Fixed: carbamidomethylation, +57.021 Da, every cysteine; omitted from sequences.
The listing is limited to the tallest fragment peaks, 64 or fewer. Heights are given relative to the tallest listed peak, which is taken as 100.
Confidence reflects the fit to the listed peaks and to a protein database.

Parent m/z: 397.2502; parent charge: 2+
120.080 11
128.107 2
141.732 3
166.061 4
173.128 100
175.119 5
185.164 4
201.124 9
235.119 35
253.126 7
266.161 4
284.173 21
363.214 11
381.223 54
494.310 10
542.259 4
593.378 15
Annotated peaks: 173.128 [a(2)], 201.124 [b(2)], 235.119 [internal-PH], 266.161 [y(2)-18], 284.173 [y(2)], 363.214 [y(3)-18], 381.223 [y(3)], 494.310 [y(4)], 593.378 [y(5)]
Top candidate: SIVLPHK
Match confidence: 98%
Other candidates: none in contention
Elemental formula: C37H64N10O9
Calculated monoisotopic mass: 792.4858 Da
Intensity explained: 86%
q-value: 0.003
Protein: Mannose-1-phosphate guanylyltransferase regulatory subunit alpha (GMPPA, Q96IJ6)
Residues: 402-408
Observed mass: 792.486 Da
Termini: one end was not made by the enzyme

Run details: Species sampled: Homo sapiens. The sample: strain: HepG2; material: cell lysate; extract: anti-Flag pull-down; time: 24 h after adenovirus. enzyme=trypsin. Instrument used: Orbitrap Fusion. Fragmentation used: HCD.